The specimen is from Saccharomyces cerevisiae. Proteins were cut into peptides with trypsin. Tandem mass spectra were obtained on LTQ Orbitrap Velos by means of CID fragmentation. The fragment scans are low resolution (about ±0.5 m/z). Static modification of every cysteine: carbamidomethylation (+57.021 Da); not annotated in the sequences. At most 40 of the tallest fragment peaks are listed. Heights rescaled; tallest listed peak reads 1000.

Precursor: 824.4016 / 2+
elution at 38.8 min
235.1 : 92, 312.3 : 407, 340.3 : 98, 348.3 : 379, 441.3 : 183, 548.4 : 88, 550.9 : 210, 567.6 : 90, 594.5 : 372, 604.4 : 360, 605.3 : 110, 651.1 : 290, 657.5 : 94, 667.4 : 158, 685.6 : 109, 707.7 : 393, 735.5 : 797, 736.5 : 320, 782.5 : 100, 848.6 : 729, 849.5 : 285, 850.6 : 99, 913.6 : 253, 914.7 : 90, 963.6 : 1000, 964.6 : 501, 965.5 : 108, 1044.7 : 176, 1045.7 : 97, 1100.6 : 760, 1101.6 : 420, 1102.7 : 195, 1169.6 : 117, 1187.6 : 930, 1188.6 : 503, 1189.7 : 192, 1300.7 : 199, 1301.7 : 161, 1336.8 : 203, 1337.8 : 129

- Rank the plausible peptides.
  SFLLSHDIMYEHR, confident, 99%

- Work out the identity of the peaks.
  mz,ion
312.3,y2 +HR
441.3,y3 +E
604.4,y4 +Y
735.5,y5 +M
848.6,y6 +I
963.6,y7 +D
1100.6,y8 +H
550.9,y8++
1187.6,y9 +S
594.5,y9++
1300.7,y10 +L
651.1,y10++
707.7,y11++ +L
235.1,b2 +SF
348.3,b3 +L
548.4,b5 +LS
685.6,b6 +H
913.6,b8 +DI
1044.7,b9 +M
1336.8,b11 +YE
1169.6,y9-H2O
667.4,b6-H2O
782.5,b7-H2O
657.5,a6
605.3,y4 isotope
736.5,y5 isotope
849.5,y6 isotope
914.7,b8 isotope
964.6,y7 isotope
1045.7,b9 isotope
1101.6,y8 isotope
1188.6,y9 isotope
1301.7,y10 isotope
1337.8,b11 isotope

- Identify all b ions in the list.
  b2, b3, b5, b6, b8, b9 and b11.

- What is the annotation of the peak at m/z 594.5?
  The ion at m/z 594.5 is y9++, corresponding to the last 9 residues (SHDIMYEHR), charge 2+.

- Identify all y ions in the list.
  y2, y3, y4, y5, y6, y7, y8, y9, y10 and y11.